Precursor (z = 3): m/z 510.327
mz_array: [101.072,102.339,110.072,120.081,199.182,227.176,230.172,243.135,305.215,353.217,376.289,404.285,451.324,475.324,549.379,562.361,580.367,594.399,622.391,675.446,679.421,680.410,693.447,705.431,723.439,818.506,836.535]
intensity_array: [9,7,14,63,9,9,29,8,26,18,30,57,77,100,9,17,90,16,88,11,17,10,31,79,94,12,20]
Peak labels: 120.081 (immonium F), 199.182 (int LL-CO), 227.176 (int LL), 243.135 (int LE), 305.215 (cleaved tag), 376.289 (a1), 404.285 (b1), 451.324 (y1), 475.324 (b2), 562.361 (y2-H2O), 580.367 (y2), 594.399 (a3), 622.391 (b3), 675.446 (y3-H2O), 693.447 (y3), 705.431 (b4-H2O), 723.439 (b4), 818.506 (b5-H2O), 836.535 (b5)
Best hit: (tmtpro)-VAFTLLEK(tmtpro) (0.99)
Modified residues: a TMTpro tag on the N-terminus and a TMTpro tag on K8; Elemental formula: C60[13C]14H123N11[15N]4O18; Intensity explained: 88%; Backbone bonds with an ion: 7 of 7; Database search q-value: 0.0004; From protein: Synaptobrevin homolog YKT6 (Ykt6, Q9CQW1); Residues: 89-96; Taxon: Mus musculus; Residues the ladder does not order: none

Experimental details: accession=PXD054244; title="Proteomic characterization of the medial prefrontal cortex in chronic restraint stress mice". Source organism: Mus musculus. Sample conditions: material: medial prefrontal cortex. The digest was prepared with trypsin. Spectra from Orbitrap Fusion Lumos.